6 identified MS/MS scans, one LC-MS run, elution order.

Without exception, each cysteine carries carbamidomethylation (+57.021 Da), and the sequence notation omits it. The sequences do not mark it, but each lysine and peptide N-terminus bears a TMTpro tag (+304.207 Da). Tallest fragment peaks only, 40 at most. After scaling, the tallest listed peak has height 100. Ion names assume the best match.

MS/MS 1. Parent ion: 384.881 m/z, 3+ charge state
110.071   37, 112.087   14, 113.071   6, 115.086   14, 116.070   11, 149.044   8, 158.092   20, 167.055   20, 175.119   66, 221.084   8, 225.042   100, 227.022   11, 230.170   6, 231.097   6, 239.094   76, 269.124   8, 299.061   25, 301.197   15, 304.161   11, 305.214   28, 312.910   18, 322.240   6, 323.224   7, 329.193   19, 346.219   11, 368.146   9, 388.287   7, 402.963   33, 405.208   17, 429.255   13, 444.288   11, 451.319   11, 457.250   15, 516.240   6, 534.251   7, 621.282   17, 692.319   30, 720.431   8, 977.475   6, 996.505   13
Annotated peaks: 175.119: y1+ +R | 304.161: y2+ +E | 405.208: y3+ +T | 534.251: y4+ +E | 621.282: y5+ +S | 692.319: y6+ +A | 158.092: y1-NH3+ | 516.240: y4-H2O+ | 112.087: Imm-R-NH3 | 305.214: tag ion
Top hit: RASETER
Estimated probability: 0.99
Calculated mass: 1151.6219 Da; Explained intensity: 29%; Protein match: Mucolipin-1 (Mcoln1, Q99J21); Organism: Mus musculus; Observed mass: 1151.621 Da; Order not fixed by the main ion series: none

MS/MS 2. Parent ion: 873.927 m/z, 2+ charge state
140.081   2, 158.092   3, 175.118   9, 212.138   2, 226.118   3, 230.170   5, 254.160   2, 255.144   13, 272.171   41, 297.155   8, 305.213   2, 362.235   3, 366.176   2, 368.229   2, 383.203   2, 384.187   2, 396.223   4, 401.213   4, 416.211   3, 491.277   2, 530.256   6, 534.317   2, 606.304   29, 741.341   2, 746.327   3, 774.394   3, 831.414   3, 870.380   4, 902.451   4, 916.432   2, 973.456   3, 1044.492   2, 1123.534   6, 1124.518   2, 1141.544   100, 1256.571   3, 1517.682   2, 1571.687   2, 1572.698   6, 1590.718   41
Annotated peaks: 175.118: y1+ +R | 272.171: y2+ +P | 401.213: y3+ +E | 530.256: y4+ +E | 746.327: y6+ +SE | 916.432: y8+ +AV | 973.456: y9+ +G | 1044.492: y10+ +A | 1141.544: y11+ +P | 1256.571: y12+ +D | 362.235: b1+ +G | 491.277: b2+ +E | 606.304: b3+ +D | 774.394: b5+ +PA | 831.414: b6+ +G | 902.451: b7+ +A | 158.092: y1-NH3+ | 254.160: y2-H2O+ | 255.144: y2-NH3+ | 383.203: y3-H2O+ | 384.187: y3-NH3+ | 1123.534: y11-H2O+ | 1124.518: y11-NH3+ | 226.118: internal PAG | 297.155: internal PAGA | 396.223: internal PAGAV | 305.213: tag ion
Top hit: GEDPAGAVSEEEPR
Estimated probability: 0.99
Calculated mass: 1745.8393 Da; Explained intensity: 78%; Protein match: R3H and coiled-coil domain-containing protein 1 (R3hcc1, Q8BSI6); Organism: Mus musculus; Observed mass: 1745.839 Da; Order not fixed by the main ion series: S9-E10

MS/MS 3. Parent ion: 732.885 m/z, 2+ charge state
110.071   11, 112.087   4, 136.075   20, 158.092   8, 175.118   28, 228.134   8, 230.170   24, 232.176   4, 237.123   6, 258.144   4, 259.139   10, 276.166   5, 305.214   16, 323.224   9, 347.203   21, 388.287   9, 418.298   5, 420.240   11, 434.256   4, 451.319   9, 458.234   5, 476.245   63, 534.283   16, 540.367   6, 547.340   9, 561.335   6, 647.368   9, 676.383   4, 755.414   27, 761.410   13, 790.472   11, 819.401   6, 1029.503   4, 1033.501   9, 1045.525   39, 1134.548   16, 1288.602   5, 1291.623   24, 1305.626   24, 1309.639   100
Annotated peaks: 175.118: y1+ +R | 276.166: y2+ +T | 347.203: y3+ +A | 476.245: y4+ +E | 1045.525: y9+ | 420.240: b1+ +D | 534.283: b2+ +N | 647.368: b3+ +I | 761.410: b4+ +N | 158.092: y1-NH3+ | 259.139: y2-NH3+ | 458.234: y4-H2O+ | 112.087: Imm-R-NH3 | 305.214: tag ion
Top hit: DNINIDEATR
Estimated probability: 0.99
Calculated mass: 1463.7541 Da; Explained intensity: 41%; Protein match: Ras-related protein Rab-32 (Rab32, Q9CZE3); Organism: Mus musculus; Observed mass: 1463.755 Da; Order not fixed by the main ion series: I5-D6

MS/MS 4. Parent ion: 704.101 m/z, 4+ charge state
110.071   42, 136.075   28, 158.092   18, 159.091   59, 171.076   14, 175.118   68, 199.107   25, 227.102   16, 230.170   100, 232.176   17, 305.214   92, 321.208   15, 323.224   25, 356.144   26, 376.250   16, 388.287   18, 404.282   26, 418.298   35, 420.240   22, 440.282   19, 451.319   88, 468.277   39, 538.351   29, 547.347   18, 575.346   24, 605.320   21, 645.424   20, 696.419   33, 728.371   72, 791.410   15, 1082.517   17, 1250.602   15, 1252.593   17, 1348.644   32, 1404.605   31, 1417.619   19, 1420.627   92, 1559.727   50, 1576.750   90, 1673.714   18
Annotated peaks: 451.319: y1+ +K | 538.351: y2+ +S | 696.419: y4+ +GT | 418.298: b1+ +L | 791.410: b4+ +EED | 1576.750: b10+ | 1559.727: b10-NH3+ | 356.144: internal PEE | 159.091: Imm-W | 305.214: tag ion
Top hit: LEEDRENRDDPEEWGTSK
Estimated probability: 0.90
Calculated mass: 2812.3761 Da; Explained intensity: 36%; Protein match: Golgb1 protein (Golgb1, B2RWW2); Organism: Mus musculus; Observed mass: 2812.375 Da; Order not fixed by the main ion series: E2-D4, R5-D10, P11-W14, G15-T16

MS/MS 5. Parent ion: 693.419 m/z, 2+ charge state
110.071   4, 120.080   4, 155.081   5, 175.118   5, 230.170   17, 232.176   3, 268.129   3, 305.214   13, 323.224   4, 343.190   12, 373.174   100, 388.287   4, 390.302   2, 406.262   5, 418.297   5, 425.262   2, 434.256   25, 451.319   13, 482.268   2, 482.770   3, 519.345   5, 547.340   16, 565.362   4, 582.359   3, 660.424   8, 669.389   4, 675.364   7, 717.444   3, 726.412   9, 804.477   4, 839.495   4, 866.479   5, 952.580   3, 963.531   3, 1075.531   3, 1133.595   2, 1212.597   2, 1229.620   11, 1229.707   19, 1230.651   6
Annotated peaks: 451.319: y1+ +K | 582.359: y2+ +M | 669.389: y3+ +S | 726.412: y4+ +G | 839.495: y5+ +I | 952.580: y6+ +L | 434.256: b1+ +E | 547.340: b2+ +L | 660.424: b3+ +I | 717.444: b4+ +G | 804.477: b5+ +S | 406.262: a1+ | 519.345: a2+ | 305.214: tag ion
Top hit: ELIGSMK
Estimated probability: 0.99
Calculated mass: 1384.8245 Da; Explained intensity: 32%; Protein match: U3 small nucleolar RNA-associated protein 18 homolog (Utp18, Q5SSI6); Organism: Mus musculus; Observed mass: 1384.823 Da; Order not fixed by the main ion series: none

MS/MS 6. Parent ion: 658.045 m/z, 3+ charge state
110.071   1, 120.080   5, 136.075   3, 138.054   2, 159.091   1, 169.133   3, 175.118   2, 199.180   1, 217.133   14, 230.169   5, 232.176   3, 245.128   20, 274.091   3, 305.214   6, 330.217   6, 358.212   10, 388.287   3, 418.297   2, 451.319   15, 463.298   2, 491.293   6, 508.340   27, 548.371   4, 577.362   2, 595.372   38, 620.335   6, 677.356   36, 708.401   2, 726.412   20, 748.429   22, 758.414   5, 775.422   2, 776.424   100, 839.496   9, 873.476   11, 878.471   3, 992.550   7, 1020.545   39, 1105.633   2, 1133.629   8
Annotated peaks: 451.319: y1+ +K | 508.340: y2+ +G | 595.372: y3+ +S | 726.412: y4+ +M | 839.496: y5+ +L | 491.293: b1+ +W | 620.335: b2+ +E | 677.356: b3+ +G | 776.424: b4+ +V | 873.476: b5+ +P | 1020.545: b6+ +F | 1133.629: b7+ +I | 577.362: y3-H2O+ | 708.401: y4-H2O+ | 758.414: b4-H2O+ | 463.298: a1+ | 748.429: a4+ | 992.550: a6+ | 1105.633: a7+ | 217.133: internal PF-CO | 245.128: internal PF | 358.212: internal PFI | 120.080: Imm-F | 159.091: Imm-W | 305.214: tag ion
Top hit: WEGVPFILMSGK
Estimated probability: 0.99
Calculated mass: 1971.1149 Da; Explained intensity: 91%; Protein match: GDH/6PGL endoplasmic bifunctional protein (H6pd, Q8CFX1); Organism: Mus musculus; Observed mass: 1971.113 Da; Order not fixed by the main ion series: none

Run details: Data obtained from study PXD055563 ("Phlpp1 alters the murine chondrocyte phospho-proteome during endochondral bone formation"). The sample is from Mus musculus. Experimental condition: material: chondrocytes; extract: total protein (unenriched); fraction: 11. Protein cleavage by trypsin. For these measurements the instrument was Orbitrap Fusion Lumos.